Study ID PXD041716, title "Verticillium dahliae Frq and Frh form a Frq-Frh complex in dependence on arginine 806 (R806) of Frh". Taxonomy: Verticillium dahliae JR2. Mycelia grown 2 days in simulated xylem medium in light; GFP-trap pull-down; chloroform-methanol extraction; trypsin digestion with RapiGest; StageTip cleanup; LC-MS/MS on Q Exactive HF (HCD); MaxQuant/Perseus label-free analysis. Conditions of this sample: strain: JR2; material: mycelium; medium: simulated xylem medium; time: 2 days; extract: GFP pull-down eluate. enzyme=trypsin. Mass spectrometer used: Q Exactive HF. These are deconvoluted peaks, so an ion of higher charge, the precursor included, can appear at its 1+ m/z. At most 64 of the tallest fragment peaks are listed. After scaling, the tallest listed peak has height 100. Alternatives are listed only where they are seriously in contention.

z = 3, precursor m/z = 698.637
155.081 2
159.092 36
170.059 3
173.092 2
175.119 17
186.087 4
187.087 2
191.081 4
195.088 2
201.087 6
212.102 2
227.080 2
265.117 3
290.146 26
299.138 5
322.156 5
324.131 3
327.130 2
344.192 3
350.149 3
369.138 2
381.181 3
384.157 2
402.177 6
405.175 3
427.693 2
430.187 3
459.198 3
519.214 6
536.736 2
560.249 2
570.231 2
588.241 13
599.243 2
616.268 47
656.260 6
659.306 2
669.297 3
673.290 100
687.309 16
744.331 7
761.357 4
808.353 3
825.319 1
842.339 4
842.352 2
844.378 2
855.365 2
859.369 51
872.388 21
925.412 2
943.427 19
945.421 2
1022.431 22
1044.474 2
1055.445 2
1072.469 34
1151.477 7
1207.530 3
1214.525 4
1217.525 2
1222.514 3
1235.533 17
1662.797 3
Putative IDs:
- TYHGEVGQAEYWGPNDDR, probability 0.99
Intensity explained: 92%
Cleavages seen: 16 of 17
Measured neutral mass: 2092.889 Da
Stretches of unproven order: T1-Y2
Identified fragments: 155.08 internal-GP, 159.09 Imm-W, 173.09 internal-AE-CO, 175.12 y1, 186.09 internal-GQ, 195.09 internal-HG, 201.09 internal-AE, 212.10 internal-PN, 265.12 b2, 290.15 y2, 322.16 internal-YW-CO, 324.13 internal-HGE, 327.13 internal-PND, 350.15 internal-YW, 402.18 b3, 405.18 y3, 427.69 b8-H2O 2+, 430.19 y7 2+, 459.20 b4, 519.21 y4, 536.74 b10 2+, 560.25 a5, 570.23 b5-H2O, 588.24 b5, 599.24 y5-NH3, 616.27 y5, 656.26 y6-NH3, 669.30 b6-H2O, 673.29 y6, 687.31 b6, 744.33 b7, 842.34 y7-NH3, 855.37 b8-NH3, 859.37 y7, 872.39 b8, 925.41 b9-H2O, 943.43 b9, 1022.43 y8, 1044.47 a10, 1055.45 b10-NH3, 1072.47 b10, 1151.48 y9, 1207.53 a11, 1217.53 b11-H2O, 1222.51 y10, 1235.53 b11